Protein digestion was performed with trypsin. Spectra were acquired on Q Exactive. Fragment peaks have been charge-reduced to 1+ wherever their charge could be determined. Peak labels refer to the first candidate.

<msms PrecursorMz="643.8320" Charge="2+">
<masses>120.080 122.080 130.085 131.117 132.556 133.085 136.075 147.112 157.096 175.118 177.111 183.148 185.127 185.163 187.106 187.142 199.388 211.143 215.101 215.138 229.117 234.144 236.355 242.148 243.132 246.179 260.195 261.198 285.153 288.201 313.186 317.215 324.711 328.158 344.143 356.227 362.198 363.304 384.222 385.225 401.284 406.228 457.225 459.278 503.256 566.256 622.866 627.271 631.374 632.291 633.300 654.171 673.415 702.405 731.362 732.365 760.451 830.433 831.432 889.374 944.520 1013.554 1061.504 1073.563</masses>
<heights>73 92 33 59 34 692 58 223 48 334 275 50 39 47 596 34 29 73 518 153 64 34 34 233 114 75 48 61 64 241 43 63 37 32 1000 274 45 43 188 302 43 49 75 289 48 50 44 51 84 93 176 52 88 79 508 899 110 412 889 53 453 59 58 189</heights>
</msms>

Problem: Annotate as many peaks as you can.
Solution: b3 (344.14), a2 (187.11), b2 (215.10), y6 (731.36), y7 (830.43), y1 (175.12), y5 (632.29), b4 (457.23), y4 (503.26)

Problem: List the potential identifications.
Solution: DVEIVVENVDR
Confidence in the match: almost certain

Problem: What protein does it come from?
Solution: Ribonuclease TUDOR 2 (TSN2, Q9FLT0), residues 640 to 650 (other genes whose proteins hold it: 1).